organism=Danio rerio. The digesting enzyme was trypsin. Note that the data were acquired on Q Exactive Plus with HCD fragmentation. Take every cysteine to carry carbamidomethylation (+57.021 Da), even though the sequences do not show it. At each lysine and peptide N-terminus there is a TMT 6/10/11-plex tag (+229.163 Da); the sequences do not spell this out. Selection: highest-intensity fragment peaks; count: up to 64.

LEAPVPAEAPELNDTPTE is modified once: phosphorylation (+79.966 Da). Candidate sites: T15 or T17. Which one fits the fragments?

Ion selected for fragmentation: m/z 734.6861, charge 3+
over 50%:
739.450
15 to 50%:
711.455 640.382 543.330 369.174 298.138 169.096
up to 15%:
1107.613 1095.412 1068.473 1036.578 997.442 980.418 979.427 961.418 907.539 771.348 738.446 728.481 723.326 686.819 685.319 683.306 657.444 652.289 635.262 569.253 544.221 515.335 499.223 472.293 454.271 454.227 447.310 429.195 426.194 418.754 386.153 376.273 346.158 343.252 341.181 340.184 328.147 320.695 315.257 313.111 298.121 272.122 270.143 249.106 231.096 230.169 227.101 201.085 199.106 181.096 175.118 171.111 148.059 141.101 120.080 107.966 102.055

The ions y2 at 249.106 and y3 at 346.158 fit T15 and not T17. The site is T15, that is, LEAPVPAEAPELNDT(ph)PTE.

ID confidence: high
Fragment annotation: y1 = 148.06; y2 = 249.11; y3 = 346.16; y9 = 1095.41; b1 = 343.25; b2 = 472.29; b3 = 543.33; b4 = 640.38; b5 = 739.45; b7 = 907.54; b8 = 1036.58; b9 = 1107.61; y2-18 = 231.10; y3-18 = 328.15; y4-98 = 429.20; y5-98 = 544.22; y7-98 = 771.35; y9-98 = 997.44; y10-98 = 1068.47; a1 = 315.26; a3 = 515.34; a5 = 711.46; int AP-28 = 141.10; int AP = 169.10; int PT-28 = 171.11; int PT-18 = 181.10; int PT = 199.11; int EA = 201.09; int PE = 227.10; int AEA = 272.12; int EAP = 298.14; int PEL = 340.18; int PAEA = 369.17; int PELN = 454.23; int PELND = 569.25; immonium E = 102.06; whole tag = 230.17